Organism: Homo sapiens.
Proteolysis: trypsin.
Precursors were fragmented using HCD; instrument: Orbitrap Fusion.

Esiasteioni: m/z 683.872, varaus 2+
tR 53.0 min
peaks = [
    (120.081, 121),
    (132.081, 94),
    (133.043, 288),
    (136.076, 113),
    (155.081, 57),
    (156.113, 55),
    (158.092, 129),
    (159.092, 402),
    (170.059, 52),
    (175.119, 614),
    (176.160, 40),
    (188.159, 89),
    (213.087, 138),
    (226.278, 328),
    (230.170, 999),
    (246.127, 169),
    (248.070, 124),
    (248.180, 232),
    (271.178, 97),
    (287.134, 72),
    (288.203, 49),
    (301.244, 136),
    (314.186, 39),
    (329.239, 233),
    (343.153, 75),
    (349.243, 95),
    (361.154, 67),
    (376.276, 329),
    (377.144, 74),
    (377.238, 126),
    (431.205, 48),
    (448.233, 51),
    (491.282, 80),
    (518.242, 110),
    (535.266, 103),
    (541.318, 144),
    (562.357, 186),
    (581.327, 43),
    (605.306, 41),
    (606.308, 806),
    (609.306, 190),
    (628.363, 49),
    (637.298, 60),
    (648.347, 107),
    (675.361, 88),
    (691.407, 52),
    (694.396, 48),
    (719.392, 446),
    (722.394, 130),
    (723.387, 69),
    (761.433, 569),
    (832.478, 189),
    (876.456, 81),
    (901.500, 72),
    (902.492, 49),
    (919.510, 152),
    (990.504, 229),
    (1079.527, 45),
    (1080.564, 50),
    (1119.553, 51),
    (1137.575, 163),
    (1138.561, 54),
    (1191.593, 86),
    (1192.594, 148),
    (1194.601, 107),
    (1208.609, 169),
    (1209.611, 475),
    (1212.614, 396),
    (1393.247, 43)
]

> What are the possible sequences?
* [TMT6plex]-FNDLISC[Carbamidomethyl]IR (99%)

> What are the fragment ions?
120.081 -> imm F | 133.043 -> imm C(cam) | 158.092 -> y1-NH3 | 175.119 -> y1 | 230.170 -> intact tag | 271.178 -> y2-NH3 | 288.203 -> y2 | 349.243 -> a1 | 361.154 -> int(ISC[Carbamidomethyl]) | 377.238 -> b1 | 431.205 -> y3-NH3 | 448.233 -> y3 | 491.282 -> b2 | 518.242 -> y4-NH3 | 535.266 -> y4 | 606.308 -> b3 | 648.347 -> y5 | 675.361 -> precursor-NH3^2 | 719.392 -> b4 | 761.433 -> y6 | 832.478 -> b5 | 876.456 -> y7 | 901.500 -> b6-H2O | 919.510 -> b6 | 990.504 -> y8

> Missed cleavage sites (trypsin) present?
Zero.

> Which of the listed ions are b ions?
b1, b2, b3, b4, b5 and b6.

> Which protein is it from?
SLIT-ROBO Rho GTPase-activating protein 1 (SRGAP1, Q7Z6B7), residues 597 to 605.

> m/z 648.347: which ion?
The identity of the m/z 648.347 peak is y5: the last 5 residues (ISCIR), charge 1+.